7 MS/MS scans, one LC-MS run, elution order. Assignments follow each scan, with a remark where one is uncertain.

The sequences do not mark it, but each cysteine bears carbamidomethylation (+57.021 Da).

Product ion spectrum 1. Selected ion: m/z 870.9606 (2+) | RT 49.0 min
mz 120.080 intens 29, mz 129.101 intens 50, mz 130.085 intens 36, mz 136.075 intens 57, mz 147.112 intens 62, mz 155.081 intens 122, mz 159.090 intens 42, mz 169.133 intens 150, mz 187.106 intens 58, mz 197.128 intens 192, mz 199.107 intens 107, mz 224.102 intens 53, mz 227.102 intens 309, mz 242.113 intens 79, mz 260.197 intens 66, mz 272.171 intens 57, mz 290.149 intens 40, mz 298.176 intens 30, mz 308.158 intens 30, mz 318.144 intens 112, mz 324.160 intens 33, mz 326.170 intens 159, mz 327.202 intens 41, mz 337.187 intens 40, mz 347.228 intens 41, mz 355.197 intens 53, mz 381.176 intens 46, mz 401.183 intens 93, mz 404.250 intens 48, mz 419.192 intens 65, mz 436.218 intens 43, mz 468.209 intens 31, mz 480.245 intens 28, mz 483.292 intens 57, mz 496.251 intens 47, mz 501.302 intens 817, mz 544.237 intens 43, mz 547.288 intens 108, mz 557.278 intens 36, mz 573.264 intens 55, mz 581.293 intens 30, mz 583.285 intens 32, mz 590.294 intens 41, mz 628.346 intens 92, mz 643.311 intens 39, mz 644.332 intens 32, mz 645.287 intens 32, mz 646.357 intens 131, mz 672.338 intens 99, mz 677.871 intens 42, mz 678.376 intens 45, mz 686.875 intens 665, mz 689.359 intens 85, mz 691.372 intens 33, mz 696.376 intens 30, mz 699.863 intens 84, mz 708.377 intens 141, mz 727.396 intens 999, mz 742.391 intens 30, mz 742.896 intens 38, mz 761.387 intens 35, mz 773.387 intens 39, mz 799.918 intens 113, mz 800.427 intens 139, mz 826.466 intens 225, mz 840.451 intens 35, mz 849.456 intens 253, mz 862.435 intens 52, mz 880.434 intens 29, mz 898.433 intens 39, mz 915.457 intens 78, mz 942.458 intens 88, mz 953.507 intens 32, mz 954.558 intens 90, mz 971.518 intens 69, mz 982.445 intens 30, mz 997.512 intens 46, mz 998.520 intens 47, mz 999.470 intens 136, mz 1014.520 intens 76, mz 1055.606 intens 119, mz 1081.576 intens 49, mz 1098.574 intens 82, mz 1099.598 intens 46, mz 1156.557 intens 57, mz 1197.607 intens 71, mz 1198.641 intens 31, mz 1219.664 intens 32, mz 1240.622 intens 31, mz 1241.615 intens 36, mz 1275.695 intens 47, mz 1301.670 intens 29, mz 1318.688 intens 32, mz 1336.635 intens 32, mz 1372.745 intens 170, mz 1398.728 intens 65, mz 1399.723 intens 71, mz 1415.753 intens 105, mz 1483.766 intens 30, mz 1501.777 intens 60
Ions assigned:
129.101: y1-H2O
130.085: y1-NH3
136.075: Y immonium
147.112: y1
155.081: PG internal
169.133: a2
197.128: b2
199.107: PE-CO internal
224.102: PGS-H2O internal
227.102: PE internal
242.113: PGS internal
260.197: y2
298.176: a3
308.158: b3-H2O
318.144: PGY internal
326.170: b3
347.228: y3
355.197: PGSI internal
381.176: PEPG internal
404.250: y4
419.192: PGYT internal
436.218: YTK[Carbamyl] internal
468.209: PEPGS internal
480.245: b5
483.292: y5-H2O
501.302: y5
544.237: PEPGY internal
547.288: b10-H2O^2
581.293: PEPGSI internal
590.294: PGYTK[Carbamyl] internal
643.311: b6
645.287: PEPGYT internal
689.359: PGYTK[Carbamyl]V internal
699.863: y13-NH3^2
708.377: y13^2
727.396: y7
826.466: y8
898.433: b8-NH3
915.457: b8
1014.520: b9
1081.576: y10-NH3
1240.622: b11
1241.615: b11+i
1301.670: y12-NH3
1318.688: y12
1398.728: y13-NH3
1399.723: y13-NH3+i
1415.753: y13
Sequences that fit:
#1 VPEPGYTK[Carbamyl]VPEPGSIK | 0.20
#2 [Carbamyl]-VPEPGYTKVPEPGSIK | 0.05
The site of the modification is ambiguous.

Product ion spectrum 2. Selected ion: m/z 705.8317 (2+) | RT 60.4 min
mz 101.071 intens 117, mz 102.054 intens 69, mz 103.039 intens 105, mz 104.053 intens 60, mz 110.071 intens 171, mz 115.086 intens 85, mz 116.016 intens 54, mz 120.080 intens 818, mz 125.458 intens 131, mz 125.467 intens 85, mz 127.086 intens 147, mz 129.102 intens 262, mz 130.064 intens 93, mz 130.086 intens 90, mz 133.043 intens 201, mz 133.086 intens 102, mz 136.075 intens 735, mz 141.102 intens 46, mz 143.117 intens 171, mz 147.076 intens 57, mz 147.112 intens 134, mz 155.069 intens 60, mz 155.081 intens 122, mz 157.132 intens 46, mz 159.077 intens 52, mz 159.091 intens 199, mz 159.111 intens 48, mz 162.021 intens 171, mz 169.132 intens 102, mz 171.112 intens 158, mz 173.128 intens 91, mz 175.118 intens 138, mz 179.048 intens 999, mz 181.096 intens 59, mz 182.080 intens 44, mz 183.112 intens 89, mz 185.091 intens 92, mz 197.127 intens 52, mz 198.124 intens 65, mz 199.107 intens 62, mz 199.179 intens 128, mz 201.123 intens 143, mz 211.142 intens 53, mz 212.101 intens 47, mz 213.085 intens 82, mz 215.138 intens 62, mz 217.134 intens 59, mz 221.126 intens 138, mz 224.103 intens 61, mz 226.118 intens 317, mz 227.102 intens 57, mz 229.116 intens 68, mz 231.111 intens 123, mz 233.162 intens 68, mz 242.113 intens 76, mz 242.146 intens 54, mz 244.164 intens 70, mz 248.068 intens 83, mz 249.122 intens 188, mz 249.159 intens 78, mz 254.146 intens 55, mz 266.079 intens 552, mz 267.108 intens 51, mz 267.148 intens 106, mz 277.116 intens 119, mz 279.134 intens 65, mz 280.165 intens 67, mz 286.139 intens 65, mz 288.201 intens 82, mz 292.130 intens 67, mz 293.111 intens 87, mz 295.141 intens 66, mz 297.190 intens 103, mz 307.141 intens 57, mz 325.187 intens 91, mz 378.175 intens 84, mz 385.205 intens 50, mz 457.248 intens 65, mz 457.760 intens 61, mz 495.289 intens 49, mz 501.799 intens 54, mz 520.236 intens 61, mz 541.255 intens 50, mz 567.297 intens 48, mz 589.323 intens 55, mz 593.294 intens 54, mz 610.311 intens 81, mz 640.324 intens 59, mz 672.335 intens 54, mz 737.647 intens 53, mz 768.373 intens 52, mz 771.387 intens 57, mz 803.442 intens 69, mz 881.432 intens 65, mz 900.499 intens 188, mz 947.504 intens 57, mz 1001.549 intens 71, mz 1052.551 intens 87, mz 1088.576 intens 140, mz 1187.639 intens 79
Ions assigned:
127.086: a2
133.043: C(cam) immonium
136.075: Y immonium
155.081: b2
179.048: y1
198.124: a3
226.118: b3
248.068: y2-H2O
266.079: y2
286.139: GID internal
297.190: a4
325.187: b4
385.205: VGID internal
495.289: b6
610.311: b7
Sequences that fit:
#1 GPAVGIDLGTTYSC | 0.99

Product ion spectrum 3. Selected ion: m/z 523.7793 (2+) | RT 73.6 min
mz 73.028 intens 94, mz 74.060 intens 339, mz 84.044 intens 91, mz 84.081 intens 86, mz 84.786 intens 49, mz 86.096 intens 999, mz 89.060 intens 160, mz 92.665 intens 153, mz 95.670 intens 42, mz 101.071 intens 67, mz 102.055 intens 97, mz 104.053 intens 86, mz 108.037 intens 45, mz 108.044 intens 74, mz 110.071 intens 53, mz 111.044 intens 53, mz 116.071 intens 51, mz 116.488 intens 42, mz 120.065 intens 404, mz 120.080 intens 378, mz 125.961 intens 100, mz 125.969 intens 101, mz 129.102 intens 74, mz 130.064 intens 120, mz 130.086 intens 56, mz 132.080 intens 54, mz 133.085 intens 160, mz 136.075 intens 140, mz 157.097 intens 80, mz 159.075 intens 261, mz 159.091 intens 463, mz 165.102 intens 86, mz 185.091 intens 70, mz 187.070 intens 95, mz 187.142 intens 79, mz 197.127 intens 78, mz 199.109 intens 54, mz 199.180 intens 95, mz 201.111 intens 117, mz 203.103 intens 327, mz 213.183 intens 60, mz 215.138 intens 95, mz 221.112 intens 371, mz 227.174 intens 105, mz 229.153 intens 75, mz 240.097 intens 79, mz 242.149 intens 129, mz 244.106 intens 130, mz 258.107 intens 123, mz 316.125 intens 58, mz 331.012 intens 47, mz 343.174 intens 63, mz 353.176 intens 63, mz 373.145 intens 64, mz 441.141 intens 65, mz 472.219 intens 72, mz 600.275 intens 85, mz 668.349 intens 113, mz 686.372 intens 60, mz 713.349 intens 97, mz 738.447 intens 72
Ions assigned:
74.060: T immonium
84.044: E-H2O immonium
86.096: L/I immonium
101.071: Q immonium
102.055: y1-H2O
120.065: y1
129.102: a2
157.097: b2
159.091: W immonium
203.103: y2-H2O
221.112: y2
343.174: b3
472.219: b4
600.275: b5
686.372: y6-H2O
713.349: b6
Sequences that fit:
#1 VGWEQLLTT | 0.99

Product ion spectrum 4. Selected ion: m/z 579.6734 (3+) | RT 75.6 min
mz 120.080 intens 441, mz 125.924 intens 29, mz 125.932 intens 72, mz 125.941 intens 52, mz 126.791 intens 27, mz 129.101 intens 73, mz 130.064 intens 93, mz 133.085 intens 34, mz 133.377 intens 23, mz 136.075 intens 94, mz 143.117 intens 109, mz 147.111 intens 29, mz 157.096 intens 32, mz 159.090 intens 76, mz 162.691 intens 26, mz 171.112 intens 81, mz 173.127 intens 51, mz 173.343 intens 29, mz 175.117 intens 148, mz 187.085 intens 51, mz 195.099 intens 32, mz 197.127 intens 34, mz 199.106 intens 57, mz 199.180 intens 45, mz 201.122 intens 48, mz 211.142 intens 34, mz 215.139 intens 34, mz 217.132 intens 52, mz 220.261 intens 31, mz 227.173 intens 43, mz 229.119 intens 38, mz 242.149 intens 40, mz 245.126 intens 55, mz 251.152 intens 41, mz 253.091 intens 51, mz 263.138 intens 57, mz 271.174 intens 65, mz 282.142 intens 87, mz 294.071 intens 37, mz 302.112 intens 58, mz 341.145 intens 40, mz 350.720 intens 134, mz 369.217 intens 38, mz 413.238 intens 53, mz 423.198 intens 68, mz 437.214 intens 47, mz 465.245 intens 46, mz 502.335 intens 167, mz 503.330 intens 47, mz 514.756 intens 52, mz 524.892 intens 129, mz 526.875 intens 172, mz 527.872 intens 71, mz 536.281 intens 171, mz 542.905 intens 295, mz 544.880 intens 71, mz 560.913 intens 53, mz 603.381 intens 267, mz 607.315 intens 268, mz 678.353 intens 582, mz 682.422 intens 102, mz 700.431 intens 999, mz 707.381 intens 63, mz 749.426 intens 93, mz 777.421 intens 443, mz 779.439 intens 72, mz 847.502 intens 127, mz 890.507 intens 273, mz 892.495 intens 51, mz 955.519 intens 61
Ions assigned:
120.080: F immonium
143.117: a2
171.112: b2
175.117: y1
197.127: TL-H2O internal
199.106: PT internal
199.180: LI-CO internal
215.139: TL internal
217.132: FP-CO internal
227.173: LI internal
242.149: AAV internal
245.126: FP internal
253.091: DH internal
271.174: y2-NH3
350.720: y6^2
413.238: PTTL internal
423.198: b4
437.214: DHLA internal
465.245: VDHL internal
502.335: y4
536.281: b5
603.381: y5
607.315: b6
678.353: b7
682.422: y6-H2O
700.431: y6
749.426: a8
777.421: b8
847.502: y7
890.507: b9
Sequences that fit:
#1 AVDHLAAVLFPTTLIR | 0.99

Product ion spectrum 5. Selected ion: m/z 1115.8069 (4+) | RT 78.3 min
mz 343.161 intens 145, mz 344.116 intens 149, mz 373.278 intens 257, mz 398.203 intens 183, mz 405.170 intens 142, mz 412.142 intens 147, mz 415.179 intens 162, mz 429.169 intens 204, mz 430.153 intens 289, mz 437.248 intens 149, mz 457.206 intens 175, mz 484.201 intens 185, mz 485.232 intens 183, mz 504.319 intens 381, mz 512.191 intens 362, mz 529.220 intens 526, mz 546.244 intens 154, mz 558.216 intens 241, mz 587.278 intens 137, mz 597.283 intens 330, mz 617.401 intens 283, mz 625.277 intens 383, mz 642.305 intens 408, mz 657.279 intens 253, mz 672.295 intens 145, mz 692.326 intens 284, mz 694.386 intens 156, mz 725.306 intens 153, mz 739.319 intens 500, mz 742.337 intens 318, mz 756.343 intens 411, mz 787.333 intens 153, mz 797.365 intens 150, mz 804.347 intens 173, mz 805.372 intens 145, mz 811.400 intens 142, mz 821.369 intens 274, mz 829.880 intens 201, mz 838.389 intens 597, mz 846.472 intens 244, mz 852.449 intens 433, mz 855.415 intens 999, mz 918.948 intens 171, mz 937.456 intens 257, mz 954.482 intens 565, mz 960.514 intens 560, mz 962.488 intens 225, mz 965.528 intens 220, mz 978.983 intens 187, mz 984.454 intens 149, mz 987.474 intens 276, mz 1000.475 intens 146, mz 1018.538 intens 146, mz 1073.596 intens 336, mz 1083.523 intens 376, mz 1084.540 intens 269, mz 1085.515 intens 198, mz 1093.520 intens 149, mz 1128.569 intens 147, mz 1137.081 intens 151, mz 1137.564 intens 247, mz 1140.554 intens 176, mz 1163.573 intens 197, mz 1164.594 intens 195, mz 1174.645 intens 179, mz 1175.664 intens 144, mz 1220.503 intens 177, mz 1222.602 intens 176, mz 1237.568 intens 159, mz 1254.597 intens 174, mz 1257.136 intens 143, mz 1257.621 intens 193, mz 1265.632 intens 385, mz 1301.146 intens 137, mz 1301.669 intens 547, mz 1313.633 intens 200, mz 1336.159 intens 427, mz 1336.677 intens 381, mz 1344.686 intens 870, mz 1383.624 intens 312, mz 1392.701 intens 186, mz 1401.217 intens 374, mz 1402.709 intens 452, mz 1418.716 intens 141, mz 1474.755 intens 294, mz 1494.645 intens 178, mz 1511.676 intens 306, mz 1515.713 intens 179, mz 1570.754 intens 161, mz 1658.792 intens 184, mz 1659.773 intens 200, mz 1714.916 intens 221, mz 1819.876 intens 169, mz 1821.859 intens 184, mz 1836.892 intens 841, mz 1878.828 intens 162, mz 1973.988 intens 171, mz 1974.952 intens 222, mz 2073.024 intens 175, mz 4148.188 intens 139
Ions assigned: no ion series assigned
Sequences that fit: not identified

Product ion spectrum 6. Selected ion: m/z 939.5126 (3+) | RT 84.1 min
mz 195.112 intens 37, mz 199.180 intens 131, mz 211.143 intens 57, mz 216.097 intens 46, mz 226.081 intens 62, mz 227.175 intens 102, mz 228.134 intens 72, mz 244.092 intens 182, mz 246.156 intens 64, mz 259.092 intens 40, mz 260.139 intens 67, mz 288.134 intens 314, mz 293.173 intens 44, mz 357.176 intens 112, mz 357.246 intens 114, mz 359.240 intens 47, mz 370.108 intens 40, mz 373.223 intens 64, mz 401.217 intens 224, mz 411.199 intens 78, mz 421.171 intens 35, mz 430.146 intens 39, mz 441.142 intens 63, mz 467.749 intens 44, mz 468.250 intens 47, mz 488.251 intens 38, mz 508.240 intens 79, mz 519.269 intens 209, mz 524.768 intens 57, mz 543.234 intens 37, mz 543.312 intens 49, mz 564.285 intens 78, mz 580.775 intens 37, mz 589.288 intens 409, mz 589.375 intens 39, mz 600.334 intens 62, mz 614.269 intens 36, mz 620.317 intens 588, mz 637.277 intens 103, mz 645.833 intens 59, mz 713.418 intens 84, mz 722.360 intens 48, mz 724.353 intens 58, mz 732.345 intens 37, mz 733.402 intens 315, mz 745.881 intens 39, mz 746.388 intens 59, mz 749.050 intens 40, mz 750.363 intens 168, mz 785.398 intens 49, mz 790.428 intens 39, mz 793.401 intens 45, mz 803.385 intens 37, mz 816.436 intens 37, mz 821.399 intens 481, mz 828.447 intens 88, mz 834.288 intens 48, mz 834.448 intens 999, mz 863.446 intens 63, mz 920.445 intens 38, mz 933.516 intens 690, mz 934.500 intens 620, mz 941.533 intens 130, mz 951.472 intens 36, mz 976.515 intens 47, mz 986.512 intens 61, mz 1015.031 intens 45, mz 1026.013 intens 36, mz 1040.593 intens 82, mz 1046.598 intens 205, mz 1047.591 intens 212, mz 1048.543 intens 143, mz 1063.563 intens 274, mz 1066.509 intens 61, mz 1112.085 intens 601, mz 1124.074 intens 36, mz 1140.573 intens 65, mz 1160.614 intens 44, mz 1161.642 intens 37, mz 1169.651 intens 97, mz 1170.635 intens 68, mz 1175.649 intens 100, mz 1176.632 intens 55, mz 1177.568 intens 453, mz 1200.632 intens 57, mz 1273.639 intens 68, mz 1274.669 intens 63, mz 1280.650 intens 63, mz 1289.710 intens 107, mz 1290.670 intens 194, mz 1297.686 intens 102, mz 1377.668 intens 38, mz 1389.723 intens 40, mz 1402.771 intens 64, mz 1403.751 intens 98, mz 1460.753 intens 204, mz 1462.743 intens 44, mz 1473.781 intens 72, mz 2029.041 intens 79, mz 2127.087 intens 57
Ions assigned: no ion series assigned
Sequences that fit: unidentified

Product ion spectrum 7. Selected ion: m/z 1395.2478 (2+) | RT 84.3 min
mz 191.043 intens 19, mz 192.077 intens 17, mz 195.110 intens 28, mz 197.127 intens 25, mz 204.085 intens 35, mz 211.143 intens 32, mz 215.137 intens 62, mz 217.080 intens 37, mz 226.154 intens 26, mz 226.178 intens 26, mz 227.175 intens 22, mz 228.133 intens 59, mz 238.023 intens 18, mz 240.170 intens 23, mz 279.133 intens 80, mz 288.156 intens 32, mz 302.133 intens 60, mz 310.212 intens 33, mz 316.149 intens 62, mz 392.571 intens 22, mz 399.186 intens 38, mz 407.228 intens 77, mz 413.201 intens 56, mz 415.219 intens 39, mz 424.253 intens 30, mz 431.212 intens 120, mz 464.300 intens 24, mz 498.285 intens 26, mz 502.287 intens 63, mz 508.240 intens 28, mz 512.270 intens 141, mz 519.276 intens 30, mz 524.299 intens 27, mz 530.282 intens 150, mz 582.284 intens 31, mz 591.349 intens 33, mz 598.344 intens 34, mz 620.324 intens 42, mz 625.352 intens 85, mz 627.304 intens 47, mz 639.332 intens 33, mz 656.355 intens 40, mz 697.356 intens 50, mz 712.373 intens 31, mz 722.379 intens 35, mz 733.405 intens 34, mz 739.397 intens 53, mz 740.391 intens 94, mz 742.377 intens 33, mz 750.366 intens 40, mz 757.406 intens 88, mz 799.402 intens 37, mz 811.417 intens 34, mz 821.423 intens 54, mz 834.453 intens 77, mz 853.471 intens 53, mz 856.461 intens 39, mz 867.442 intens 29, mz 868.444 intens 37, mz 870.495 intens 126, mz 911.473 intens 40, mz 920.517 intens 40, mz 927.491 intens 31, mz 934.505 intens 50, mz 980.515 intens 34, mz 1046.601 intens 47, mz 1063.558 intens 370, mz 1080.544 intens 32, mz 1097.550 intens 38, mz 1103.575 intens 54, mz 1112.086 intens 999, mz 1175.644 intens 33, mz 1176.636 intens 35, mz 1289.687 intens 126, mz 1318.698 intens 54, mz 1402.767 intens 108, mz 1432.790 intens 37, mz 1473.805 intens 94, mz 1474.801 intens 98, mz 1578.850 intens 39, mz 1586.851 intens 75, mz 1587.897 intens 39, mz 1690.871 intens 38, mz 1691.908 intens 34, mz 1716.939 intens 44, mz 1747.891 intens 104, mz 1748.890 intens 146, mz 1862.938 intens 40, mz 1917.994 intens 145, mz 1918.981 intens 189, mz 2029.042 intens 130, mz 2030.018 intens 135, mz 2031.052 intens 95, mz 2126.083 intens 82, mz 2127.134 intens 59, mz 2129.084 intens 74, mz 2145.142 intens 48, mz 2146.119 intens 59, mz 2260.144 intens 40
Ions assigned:
217.080: b2
413.201: b4-H2O
431.212: b4
733.405: b13-H2O^2
821.423: y7
934.505: y8
1063.558: y9
1176.636: y10
1716.939: y15
Sequences that fit:
#1 SEITDLRRTIQGLEIELQSQLSMK selected as M+1 | 0.45
#2 SEVTELRRVLQ[Deamidated]GLEIELQSQLSMK selected as M+2 | 0.05

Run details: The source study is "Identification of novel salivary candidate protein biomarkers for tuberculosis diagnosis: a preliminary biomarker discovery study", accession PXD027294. In terms of species, the sample is from Homo sapiens. Recorded for this sample: material: saliva. Proteins were cut into peptides with trypsin. For these measurements the instrument was Q Exactive and fragmentation was done by HCD.